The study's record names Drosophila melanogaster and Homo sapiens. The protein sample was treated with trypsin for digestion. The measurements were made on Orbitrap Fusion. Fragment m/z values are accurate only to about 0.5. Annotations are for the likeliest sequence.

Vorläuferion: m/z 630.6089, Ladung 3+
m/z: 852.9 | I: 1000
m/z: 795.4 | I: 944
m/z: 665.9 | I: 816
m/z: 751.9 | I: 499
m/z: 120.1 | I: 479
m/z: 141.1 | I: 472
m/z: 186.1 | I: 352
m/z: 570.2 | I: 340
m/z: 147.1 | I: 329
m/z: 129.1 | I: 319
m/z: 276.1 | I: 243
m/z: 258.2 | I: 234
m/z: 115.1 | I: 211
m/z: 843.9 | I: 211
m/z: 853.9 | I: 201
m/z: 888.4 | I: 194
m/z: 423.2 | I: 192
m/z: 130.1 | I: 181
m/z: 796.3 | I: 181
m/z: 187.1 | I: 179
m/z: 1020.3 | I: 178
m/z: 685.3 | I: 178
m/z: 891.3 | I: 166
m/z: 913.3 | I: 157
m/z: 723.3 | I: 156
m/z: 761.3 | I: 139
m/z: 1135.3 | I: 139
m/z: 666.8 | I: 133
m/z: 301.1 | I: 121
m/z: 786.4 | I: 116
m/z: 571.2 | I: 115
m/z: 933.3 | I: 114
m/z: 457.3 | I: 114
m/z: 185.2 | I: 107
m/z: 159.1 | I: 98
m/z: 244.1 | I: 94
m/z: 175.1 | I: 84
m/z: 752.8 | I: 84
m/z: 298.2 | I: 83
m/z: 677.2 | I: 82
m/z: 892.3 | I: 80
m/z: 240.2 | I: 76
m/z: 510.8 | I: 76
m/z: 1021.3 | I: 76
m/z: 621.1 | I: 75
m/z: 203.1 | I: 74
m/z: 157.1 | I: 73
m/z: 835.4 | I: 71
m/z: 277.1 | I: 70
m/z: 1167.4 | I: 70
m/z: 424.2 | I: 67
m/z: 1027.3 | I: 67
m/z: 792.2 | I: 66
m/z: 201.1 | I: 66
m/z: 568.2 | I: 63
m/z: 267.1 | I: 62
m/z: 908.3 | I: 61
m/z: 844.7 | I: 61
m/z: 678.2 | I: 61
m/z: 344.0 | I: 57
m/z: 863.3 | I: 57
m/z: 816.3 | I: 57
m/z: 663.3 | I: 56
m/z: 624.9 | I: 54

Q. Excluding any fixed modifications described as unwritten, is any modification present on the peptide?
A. None to report.

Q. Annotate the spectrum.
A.
y1 +K 147.1
y2 +E 276.1
y3 +F 423.2
y4 +F 570.2
y5 +D 685.3
y6 +M 816.3
y7 +P 913.3
y7++ 457.3
y8 +N 1027.3
y10++ +FR 665.9
y11++ +D 723.3
y12++ +G 751.9
y13++ +S 795.4
y14++ +D 852.9
y15++ +A 888.4
b2 +GG 115.1
b3 +A 186.1
b4 +D 301.1
y1-H2O 129.1
y2-H2O 258.2
y13-H2O++ 786.4
y14-H2O++ 843.9
prec-H2O+++ 624.9
imm(F) 120.1
y3 isotope 424.2
y4 isotope 571.2

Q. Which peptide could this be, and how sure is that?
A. GGADSGDFRNPMDFFEK (confidence 0.99)

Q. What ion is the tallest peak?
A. At m/z 852.9 the ion is y14++, which denotes the last 14 residues (DSGDFRNPMDFFEK), charge 2+.

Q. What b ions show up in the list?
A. b2, b3 and b4.

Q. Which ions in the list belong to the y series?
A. y1, y2, y3, y4, y5, y6, y7, y8, y10, y11, y12, y13, y14 and y15.